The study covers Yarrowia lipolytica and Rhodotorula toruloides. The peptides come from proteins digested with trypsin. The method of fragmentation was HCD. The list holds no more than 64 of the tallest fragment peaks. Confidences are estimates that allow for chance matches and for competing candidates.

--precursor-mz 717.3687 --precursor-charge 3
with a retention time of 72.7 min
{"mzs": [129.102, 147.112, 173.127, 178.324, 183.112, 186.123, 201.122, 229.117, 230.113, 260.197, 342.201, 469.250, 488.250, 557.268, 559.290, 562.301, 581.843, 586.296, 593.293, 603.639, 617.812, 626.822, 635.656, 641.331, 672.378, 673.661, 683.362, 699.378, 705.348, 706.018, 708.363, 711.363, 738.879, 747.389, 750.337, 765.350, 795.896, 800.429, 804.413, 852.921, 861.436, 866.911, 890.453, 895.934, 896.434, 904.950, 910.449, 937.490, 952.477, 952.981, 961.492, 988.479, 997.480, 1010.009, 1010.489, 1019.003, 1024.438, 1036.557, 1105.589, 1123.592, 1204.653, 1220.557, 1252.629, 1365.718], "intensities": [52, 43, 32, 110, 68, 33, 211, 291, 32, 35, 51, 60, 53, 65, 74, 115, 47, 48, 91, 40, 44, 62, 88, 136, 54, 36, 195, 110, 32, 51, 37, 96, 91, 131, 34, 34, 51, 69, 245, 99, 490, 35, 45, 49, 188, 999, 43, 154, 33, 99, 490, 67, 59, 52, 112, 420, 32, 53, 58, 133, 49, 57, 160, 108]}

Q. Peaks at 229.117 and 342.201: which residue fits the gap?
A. Delta = 113.084; match: leucine or isoleucine (L/I) (residue mass 113.084).

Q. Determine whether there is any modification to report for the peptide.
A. Yes, it bears N-ethylmaleimide on C16.

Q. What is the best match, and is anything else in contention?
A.
1. LDLSNNQLESVHQLAC(nem)LK [0.99]

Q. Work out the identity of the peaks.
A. 129.102 [y1-18] | 147.112 [y1] | 201.122 [a2] | 229.117 [b2] | 260.197 [y2] | 342.201 [b3] | 469.250 [y7^2] | 488.250 [y3] | 559.290 [y4] | 562.301 [y9^2] | 603.639 [y15^3] | 617.812 [y10-18^2] | 626.822 [y10^2] | 641.331 [y16^3] | 672.378 [y5] | 683.362 [y11^2] | 711.363 [parent-18^3] | 738.879 [y12-17^2] | 747.389 [y12^2] | 795.896 [y13-17^2] | 800.429 [y6] | 804.413 [y13^2] | 852.921 [y14-17^2] | 861.436 [y14^2] | 895.934 [y15-18^2] | 896.434 [y15-17^2] | 904.950 [y15^2] | 937.490 [y7] | 952.477 [y16-18^2] | 952.981 [y16-17^2] | 961.492 [y16^2] | 1010.009 [y17-18^2] | 1010.489 [b9-17] | 1019.003 [y17^2] | 1036.557 [y8] | 1105.589 [y9-18] | 1123.592 [y9] | 1252.629 [y10] | 1365.718 [y11]